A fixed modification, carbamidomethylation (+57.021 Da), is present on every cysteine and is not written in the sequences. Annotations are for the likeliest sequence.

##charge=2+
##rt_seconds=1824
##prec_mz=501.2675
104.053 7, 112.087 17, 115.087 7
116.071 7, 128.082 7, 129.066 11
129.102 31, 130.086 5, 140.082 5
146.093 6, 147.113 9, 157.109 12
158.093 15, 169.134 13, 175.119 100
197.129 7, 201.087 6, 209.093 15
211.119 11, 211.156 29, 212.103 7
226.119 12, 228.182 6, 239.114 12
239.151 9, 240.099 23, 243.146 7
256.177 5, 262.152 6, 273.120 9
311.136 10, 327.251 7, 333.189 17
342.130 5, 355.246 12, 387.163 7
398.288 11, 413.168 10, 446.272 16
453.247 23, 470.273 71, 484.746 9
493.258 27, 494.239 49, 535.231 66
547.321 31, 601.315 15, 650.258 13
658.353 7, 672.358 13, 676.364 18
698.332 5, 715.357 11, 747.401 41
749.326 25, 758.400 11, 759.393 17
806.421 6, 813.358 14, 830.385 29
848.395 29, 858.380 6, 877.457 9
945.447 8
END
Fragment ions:
y1-H2O: 129.102
y1-NH3: 130.086
y1: 147.113
b2-NH3: 226.119
b2: 243.146
y6: 672.358
y7: 759.393
Rank 1: NKSPEDAIK
Conf.: very likely
Formula: C42H72N12O16; Mass error: +1.5 ppm; Explained intensity: 9%; Backbone bonds with an ion: 3 of 8; Protein: Galactose/methyl galactoside import ATP-binding protein MglA (mglA, Q8REE1); Species: Fusobacterium nucleatum; Precursor neutral mass: 1000.520 Da; Order not shown by the fragments: N1-K2, P4-I8
Probably co-isolated: QQAETIASR, charge 2, m/z 502.26; its peaks: y1 175.119, y2 262.152, y3 333.189, y4 446.272, y5 547.321, y6 676.364, y7 747.401

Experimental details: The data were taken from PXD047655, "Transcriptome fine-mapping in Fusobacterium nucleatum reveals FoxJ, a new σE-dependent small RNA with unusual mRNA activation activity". The sample was prepared from Fusobacterium nucleatum subsp. nucleatum ATCC 23726. Peptides were generated by digestion with trypsin. Fragmentation was carried out by HCD, with Orbitrap Fusion as the instrument.